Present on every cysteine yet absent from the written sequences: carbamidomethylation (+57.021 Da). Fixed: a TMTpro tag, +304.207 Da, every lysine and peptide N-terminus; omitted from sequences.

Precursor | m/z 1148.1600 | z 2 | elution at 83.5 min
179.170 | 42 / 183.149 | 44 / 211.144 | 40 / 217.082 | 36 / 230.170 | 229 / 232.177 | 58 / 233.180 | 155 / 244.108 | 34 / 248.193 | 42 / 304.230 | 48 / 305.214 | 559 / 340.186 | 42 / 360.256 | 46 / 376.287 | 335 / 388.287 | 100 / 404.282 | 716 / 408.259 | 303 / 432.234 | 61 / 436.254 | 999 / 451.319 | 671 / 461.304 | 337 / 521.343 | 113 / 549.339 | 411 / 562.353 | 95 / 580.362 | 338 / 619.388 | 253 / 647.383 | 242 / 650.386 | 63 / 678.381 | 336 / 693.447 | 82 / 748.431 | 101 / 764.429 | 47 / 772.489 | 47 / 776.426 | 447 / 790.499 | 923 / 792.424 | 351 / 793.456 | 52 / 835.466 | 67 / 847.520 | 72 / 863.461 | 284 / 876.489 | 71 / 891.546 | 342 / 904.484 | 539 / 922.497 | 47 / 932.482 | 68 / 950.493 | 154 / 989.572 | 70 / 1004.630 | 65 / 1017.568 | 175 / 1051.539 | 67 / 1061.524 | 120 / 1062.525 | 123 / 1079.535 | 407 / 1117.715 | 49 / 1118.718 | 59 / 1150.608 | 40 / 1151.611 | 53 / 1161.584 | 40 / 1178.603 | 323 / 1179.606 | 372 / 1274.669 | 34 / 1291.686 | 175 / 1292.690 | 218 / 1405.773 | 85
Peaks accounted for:
| m/z | ion |
|---|---|
| 183.15 | int PL-CO |
| 211.14 | int PL |
| 217.08 | int SE |
| 305.21 | cleaved tag |
| 340.19 | int PLE |
| 408.26 | a1 |
| 436.25 | b1 |
| 451.32 | y1 |
| 521.34 | a2 |
| 549.34 | b2 |
| 562.35 | y2-H2O |
| 580.36 | y2 |
| 650.39 | a3 |
| 678.38 | b3 |
| 693.45 | y3 |
| 764.43 | a4 |
| 772.49 | y4-H2O |
| 790.50 | y4 |
| 792.42 | b4 |
| 835.47 | a5 |
| 863.46 | b5 |
| 891.55 | y5 |
| 922.50 | a6 |
| 932.48 | b6-H2O |
| 950.49 | b6 |
| 1004.63 | y6 |
| 1051.54 | a7 |
| 1061.52 | b7-H2O |
| 1062.53 | b7-H2O 13C |
| 1079.54 | b7 |
| 1117.72 | y7 |
| 1118.72 | y7 13C |
| 1150.61 | a8 |
| 1151.61 | a8 13C |
| 1161.58 | b8-NH3 |
| 1178.60 | b8 |
| 1179.61 | b8 13C |
| 1274.67 | b9-NH3 |
| 1291.69 | b9 |
| 1292.69 | b9 13C |
Assignment: MIENASEVLITPLEK (99%)
Mods: only the fixed ones | Chemical formula: C90[13C]14H177N19[15N]4O31S | Precursor error: +0.1 ppm | Intensity explained: 67% | Source protein: Rho GTPase-activating protein 26 (Arhgap26, A0A8I6APL5) | Order taken from the database: none

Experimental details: In terms of species, the sample is from Rattus norvegicus. Recorded for this sample: material: whole brain. The protein sample was treated with trypsin for digestion. Fragmentation: HCD; instrument: Orbitrap Fusion.